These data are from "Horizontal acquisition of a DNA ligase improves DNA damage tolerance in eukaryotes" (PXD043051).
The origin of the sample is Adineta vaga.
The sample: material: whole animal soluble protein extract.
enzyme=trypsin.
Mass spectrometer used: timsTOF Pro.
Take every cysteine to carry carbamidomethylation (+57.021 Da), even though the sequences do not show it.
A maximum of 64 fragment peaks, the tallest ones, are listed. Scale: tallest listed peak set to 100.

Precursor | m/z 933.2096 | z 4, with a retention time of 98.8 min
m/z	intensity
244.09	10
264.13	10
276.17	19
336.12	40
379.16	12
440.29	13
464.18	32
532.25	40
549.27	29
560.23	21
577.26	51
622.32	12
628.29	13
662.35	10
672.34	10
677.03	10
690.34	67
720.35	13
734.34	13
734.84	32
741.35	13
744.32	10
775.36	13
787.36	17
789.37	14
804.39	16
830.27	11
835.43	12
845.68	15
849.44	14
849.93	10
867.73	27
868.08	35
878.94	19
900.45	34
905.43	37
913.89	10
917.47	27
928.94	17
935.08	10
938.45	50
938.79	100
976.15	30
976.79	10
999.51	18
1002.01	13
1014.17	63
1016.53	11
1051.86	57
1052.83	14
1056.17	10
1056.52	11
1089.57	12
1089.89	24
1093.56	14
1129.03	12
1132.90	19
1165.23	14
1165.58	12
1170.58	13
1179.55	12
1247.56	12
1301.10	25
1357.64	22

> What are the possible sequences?
* GYDQLLNLVLDQTIEYLRDPDDEYKISEDTR (prob. 0.99)

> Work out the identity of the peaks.
- y2, 276.17
- y6, 720.35
- y10^2, 628.29
- y12^2, 734.34
- y18^2, 1129.03
- y19^2, 1179.55
- y21^2, 1301.10
- y21^3, 867.73
- y22^2, 1357.64
- y22^3, 905.43
- y23^3, 938.45
- y24^3, 976.15
- y25^3, 1014.17
- y26^3, 1051.86
- y29^3, 1170.58
- b3, 336.12
- b4, 464.18
- b5, 577.26
- b6, 690.34
- b7, 804.39
- b8, 917.47
- b9, 1016.53
- b5-17, 560.23
- b6-18, 672.34
- b7-17, 787.36
- b8-17, 900.45
- b9-17, 999.51
- a5, 549.27
- a6, 662.35
- prec-17^4, 928.94
- internal DQ, 244.09
- internal LNLV, 440.29
- y23^3 M+1, 938.79

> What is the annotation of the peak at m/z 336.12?
It is b3 at m/z 336.12: the first 3 residues (GYD), charge 1+.

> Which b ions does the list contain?
b3, b4, b5, b6, b7, b8 and b9.

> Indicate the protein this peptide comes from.
U6 snRNA-associated Sm-like protein LSm7 (EDS130_LOCUS9306, A0A816HMB7, Adineta ricciae), residues 39 to 69; the same sequence is also encoded elsewhere (other genes: 2).